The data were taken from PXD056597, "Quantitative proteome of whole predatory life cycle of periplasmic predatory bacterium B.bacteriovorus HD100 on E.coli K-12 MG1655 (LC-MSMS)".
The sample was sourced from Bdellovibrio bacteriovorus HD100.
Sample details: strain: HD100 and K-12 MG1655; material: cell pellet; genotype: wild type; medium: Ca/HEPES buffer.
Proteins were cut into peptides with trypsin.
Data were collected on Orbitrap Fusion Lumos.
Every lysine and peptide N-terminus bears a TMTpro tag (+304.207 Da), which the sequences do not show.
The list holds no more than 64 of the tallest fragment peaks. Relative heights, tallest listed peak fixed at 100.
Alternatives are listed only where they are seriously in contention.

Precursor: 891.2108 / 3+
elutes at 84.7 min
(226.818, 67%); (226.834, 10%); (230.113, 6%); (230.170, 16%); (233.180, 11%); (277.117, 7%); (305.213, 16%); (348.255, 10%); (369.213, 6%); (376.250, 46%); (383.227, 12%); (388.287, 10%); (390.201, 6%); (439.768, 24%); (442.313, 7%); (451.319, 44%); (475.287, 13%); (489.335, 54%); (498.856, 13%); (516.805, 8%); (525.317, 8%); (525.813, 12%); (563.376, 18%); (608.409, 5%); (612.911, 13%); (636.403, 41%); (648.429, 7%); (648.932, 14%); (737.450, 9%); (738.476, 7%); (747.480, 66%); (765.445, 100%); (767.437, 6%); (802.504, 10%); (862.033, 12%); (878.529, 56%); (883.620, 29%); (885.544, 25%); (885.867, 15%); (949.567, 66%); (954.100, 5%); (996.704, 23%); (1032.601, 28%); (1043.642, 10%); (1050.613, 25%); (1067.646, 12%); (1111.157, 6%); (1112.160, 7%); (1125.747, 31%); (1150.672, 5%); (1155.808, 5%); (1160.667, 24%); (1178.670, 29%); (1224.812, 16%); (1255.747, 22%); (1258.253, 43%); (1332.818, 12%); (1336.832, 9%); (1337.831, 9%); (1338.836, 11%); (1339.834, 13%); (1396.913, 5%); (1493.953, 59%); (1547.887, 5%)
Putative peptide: ALFELATQPTAVELKK
Posterior probability: 0.99
PTMs: only the fixed ones
Monoisotopic mass: 2670.6142 Da
Precursor error: -1.3 ppm
Protein match: Uncharacterized protein (Bd2456, Q6MKE2)
Taxon: Bdellovibrio bacteriovorus
Identified fragments: 451.32 is y1; 883.62 is y2; 442.31 is y2^2; 996.70 is y3; 498.86 is y3^2; 1125.75 is y4; 563.38 is y4^2; 1224.81 is y5; 612.91 is y5^2; 648.43 is y6^2; 1493.95 is y8; 747.48 is y8^2; 862.03 is y10^2; 954.10 is y12^2; 376.25 is b1; 489.34 is b2; 636.40 is b3; 765.45 is b4; 878.53 is b5; 949.57 is b6; 1050.61 is b7; 1178.67 is b8; 1111.16 is b15^2; 738.48 is y8-H2O^2; 802.50 is y9-H2O^2; 1032.60 is b7-H2O; 1160.67 is b8-H2O; 348.26 is a1; 608.41 is a3; 737.45 is a4; 1150.67 is a8; 230.11 is int(TQ); 277.12 is int(FE); 369.21 is int(PTAV); 390.20 is int(LFE); 305.21 is intact tag